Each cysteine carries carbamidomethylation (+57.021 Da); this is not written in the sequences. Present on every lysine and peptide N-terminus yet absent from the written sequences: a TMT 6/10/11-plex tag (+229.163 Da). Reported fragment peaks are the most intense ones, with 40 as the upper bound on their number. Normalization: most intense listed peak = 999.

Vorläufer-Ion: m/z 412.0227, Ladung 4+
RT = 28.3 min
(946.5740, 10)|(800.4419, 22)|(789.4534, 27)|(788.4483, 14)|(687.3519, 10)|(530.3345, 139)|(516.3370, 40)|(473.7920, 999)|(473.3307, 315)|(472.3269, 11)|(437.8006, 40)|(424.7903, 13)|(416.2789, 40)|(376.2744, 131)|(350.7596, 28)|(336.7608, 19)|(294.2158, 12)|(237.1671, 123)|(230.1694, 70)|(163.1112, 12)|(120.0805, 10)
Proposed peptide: KLMDLLPK
Estimated probability: 0.99
Could also be: nothing close
Modifications: only the fixed ones | Monoisotopic mass: 1644.0617 Da | Precursor error: +0.0 ppm | Intensity explained: 90% | From protein: Cleavage and polyadenylation specificity factor subunit 6 (CPSF6, Q5ZL34) | Taxon: Gallus gallus | Precursor neutral mass: 1644.062 Da
Assigned peaks:
(946.5740, 10) <b4>|(800.4419, 22) <?>|(789.4534, 27) <?>|(788.4483, 14) <?>|(687.3519, 10) <?>|(530.3345, 139) <b5(2+)>|(516.3370, 40) <?>|(473.7920, 999) <b4(2+)>|(473.3307, 315) <y2>|(472.3269, 11) <?>|(437.8006, 40) <?>|(424.7903, 13) <?>|(416.2789, 40) <b3(2+)>|(376.2744, 131) <y1>|(350.7596, 28) <b2(2+)>|(336.7608, 19) <?>|(294.2158, 12) <b1(2+)>|(237.1671, 123) <y2(2+)>|(230.1694, 70) <tag ion>|(163.1112, 12) <?>|(120.0805, 10) <?>

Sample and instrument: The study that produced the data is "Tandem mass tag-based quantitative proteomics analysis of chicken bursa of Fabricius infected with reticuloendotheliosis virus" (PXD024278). This sample is of Gallus gallus origin. Conditions of this sample: strain: specific-pathogen-free chicken; material: bursa of Fabricius; fraction: 5. Proteins were cut into peptides with trypsin. Spectra from Q Exactive Plus, fragmentation method HCD.